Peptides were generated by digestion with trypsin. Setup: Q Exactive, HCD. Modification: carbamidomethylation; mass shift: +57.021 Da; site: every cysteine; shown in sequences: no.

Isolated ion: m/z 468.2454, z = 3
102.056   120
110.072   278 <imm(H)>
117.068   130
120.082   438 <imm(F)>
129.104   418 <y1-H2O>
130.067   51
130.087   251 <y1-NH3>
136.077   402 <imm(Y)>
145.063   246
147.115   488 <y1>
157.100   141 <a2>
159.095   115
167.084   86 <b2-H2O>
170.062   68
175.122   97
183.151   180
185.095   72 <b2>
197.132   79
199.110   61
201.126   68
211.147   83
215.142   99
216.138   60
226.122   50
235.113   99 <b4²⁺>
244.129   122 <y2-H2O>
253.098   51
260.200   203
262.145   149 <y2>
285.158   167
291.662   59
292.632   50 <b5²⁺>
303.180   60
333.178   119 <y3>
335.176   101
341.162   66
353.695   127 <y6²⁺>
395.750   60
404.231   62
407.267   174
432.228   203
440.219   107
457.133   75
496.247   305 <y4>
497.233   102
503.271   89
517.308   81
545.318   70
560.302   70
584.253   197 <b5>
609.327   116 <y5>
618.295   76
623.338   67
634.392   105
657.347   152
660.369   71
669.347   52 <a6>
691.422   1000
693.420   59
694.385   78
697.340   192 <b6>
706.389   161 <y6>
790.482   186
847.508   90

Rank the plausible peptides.
SPFHDIPIYADK (prob. 99%)

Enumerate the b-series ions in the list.
b2, b4, b5 and b6.

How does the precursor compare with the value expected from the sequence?
The calculated value is m/z 468.2382, and the resulting error is +15.3 ppm.